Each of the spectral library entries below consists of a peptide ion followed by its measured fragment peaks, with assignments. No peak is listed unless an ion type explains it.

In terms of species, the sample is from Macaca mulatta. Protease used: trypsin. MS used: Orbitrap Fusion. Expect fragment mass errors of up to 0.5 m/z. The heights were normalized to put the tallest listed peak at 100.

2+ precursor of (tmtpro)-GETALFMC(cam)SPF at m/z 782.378
* 263.1[22.4] <y2>
* 350.2[17.6] <y3>
* 510.2[18.1] <y4>
* 623.3[6.5] <y5-H2O>
* 641.3[48.6] <y5>
* 642.2[11.2] <y5 isotope>
* 663.4[25.0] <b4>
* 773.4[22.6] <precursor-H2O++>
* 776.4[12.0] <b5>
* 788.4[13.1] <y6>
* 901.4[7.2] <y7>
* 923.6[51.7] <b6>
* 924.6[15.3] <b6 isotope>
* 1054.6[45.2] <b7>
* 1055.6[12.3] <b7 isotope>
* 1214.6[44.6] <b8>
* 1215.6[14.2] <b8 isotope>
* 1301.7[100.0] <b9>
* 1302.7[31.3] <b9 isotope>
Match confidence: 99%